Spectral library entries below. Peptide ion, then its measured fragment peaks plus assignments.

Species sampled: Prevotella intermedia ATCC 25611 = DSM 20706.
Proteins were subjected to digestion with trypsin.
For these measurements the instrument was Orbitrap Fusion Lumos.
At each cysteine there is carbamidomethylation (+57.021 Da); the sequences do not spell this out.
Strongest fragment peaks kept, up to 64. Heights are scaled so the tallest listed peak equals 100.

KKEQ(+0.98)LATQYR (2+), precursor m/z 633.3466
90.049	4	?
91.838	4	?
97.593	5	?
99.002	4	?
101.107	9	a1
110.071	10	?
129.102	83	?
153.739	8	?
175.118	25	y1
240.135	11	?
257.197	20	b2
276.360	9	?
294.406	9	?
338.182	9	y2
368.229	13	b3-H2O
420.059	11	?
466.242	12	y3
515.283	12	b4
519.257	10	?
567.286	18	y4
568.806	19	?
569.299	42	y9 2+
601.297	12	?
624.341	16	precursor-H2O 2+
624.781	11	?
624.834	21	precursor-NH3 2+
638.326	47	y5
751.409	41	y6
752.400	16	?
880.454	34	y7
890.380	11	?
1008.511	17	?
1009.497	100	y8
1136.595	11	?
1137.593	34	y9
Confidence: 0.99

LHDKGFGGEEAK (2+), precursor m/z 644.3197
110.071	18	imm. H
127.086	4	?
129.102	37	y1-H2O
130.086	14	y1-NH3
147.113	22	y1
155.081	3	?
166.061	36	?
171.113	5	?
175.118	6	?
178.134	7	?
200.139	4	y2-H2O
218.150	34	y2
223.155	29	a2
226.119	4	?
234.124	33	?
244.092	4	internal GGE
244.128	4	internal DK
251.150	100	b2
253.093	22	internal HD
329.182	10	y3-H2O
347.192	7	y3
348.167	6	b3-H2O
366.177	34	b3
381.188	9	internal HDK
471.227	6	b9 2+
488.228	4	?
494.272	5	b4
519.250	4	y10 2+
533.256	5	y5
535.748	6	b10 2+
548.265	4	?
551.293	5	b5
557.274	4	?
572.789	7	?
576.278	4	?
578.773	10	y11-H2O 2+
587.778	76	y11 2+
590.278	18	y6
613.322	6	?
626.802	16	?
630.252	3	?
635.314	7	precursor-H2O 2+
691.302	4	?
698.360	5	b6
705.316	6	?
737.345	14	y7
776.358	5	y8-H2O
794.367	54	y8
820.346	9	?
891.382	8	?
904.455	3	y9-H2O
909.394	4	?
922.462	41	y9
941.448	7	b9
957.396	4	?
975.456	4	?
1019.478	7	y10-H2O
1028.440	6	?
1037.488	100	y10
1042.493	3	a10
1070.487	14	b10
1141.522	9	b11
1159.533	4	?
1174.544	4	y11
Confidence: 0.99